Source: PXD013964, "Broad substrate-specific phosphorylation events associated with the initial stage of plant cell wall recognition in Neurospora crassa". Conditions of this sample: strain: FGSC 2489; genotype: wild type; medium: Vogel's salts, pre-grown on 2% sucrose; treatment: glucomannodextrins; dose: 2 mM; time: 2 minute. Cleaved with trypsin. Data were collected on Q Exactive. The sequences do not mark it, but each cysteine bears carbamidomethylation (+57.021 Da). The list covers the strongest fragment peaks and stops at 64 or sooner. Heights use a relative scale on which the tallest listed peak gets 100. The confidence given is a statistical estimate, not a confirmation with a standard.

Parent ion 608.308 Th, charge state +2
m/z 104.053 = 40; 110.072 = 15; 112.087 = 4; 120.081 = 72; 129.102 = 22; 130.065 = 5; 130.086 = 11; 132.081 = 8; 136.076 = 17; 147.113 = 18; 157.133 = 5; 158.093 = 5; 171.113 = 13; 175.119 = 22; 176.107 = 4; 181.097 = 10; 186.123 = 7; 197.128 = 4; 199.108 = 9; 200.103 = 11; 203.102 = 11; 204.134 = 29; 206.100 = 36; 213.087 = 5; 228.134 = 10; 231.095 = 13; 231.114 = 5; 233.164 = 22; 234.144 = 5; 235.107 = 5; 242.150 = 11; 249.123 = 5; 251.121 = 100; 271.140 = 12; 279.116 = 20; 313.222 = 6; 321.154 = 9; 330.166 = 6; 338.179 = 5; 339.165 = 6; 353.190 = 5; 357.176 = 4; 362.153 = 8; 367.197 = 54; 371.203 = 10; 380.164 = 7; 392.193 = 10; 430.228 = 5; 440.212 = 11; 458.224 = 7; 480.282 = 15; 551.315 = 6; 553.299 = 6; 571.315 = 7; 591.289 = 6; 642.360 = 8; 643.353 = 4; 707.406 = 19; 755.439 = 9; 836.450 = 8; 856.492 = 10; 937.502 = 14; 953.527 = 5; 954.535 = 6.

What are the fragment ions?
147.113 = y1 +K, 204.134 = y2 +G, 367.197 = y3 +Y, 480.282 = y4 +I, 551.315 = y5 +A, 707.406 = y7 +VG, 836.450 = y8 +E, 937.502 = y9 +T, 279.116 = b2 +MF, 380.164 = b3 +T, 129.102 = y1-H2O, 130.086 = y1-NH3, 186.123 = y2-H2O, 362.153 = b3-H2O, 251.121 = a2, 203.102 = internal TE-CO, 213.087 = internal TE-H2O, 228.134 = internal VGA, 231.095 = internal TE, 231.114 = internal FT-H2O, 242.150 = internal GAI, 249.123 = internal FT, 330.166 = internal TEV, 357.176 = internal EVGA, 104.053 = imm. M, 120.081 = imm. F, 136.076 = imm. Y

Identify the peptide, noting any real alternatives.
MFTEVGAIYGK
Chance of being right: 99%

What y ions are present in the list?
y1, y2, y3, y4, y5, y7, y8 and y9.

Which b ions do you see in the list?
b2 and b3.

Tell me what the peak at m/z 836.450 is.
m/z 836.450 represents y8, namely the last 8 residues (EVGAIYGK), charge 1+.